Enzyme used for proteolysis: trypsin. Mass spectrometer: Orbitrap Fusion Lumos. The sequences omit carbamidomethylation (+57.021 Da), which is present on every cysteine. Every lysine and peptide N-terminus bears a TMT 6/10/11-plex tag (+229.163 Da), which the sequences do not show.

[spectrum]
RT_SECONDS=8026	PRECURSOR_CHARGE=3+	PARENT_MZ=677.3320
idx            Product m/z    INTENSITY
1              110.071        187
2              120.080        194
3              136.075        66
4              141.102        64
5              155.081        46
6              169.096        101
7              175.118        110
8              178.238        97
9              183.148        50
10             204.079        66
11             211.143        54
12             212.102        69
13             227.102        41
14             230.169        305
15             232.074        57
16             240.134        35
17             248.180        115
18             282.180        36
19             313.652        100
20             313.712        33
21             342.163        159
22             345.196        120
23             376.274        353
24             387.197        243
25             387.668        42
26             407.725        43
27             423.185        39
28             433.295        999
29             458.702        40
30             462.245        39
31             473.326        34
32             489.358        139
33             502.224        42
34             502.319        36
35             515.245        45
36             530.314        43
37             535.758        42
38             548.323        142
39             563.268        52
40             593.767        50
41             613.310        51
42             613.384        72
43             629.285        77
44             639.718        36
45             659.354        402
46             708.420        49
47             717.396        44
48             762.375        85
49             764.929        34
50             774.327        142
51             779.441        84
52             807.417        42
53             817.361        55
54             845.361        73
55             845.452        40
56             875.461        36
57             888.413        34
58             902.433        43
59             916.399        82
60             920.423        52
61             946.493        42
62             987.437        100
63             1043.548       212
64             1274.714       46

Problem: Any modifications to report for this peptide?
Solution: None to report.

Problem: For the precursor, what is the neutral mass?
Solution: 2028.974 Da [(m/z − 1.00728) × 3].

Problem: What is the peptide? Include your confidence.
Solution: DPDCGAAAPALFLDPDR [firm, 99%]

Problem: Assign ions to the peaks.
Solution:
mz,ion
120.080,immonium F
175.118,y1
230.169,intact tag
240.134,internal-AAP
282.180,internal-PAL
345.196,b1
387.197,y3
502.224,y4
762.375,y6
774.327,b5
845.361,b6
875.461,y7
916.399,b7
946.493,y8
987.437,b8
1043.548,y9

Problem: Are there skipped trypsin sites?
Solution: Missed cleavages: none.

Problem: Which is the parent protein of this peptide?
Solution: Protein amnionless (AMN, A0ABI7X4M4), residues 93 to 109.

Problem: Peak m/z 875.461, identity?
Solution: The peak at m/z 875.461 belongs to y7, i.e. the last 7 residues (LFLDPDR), charge 1+.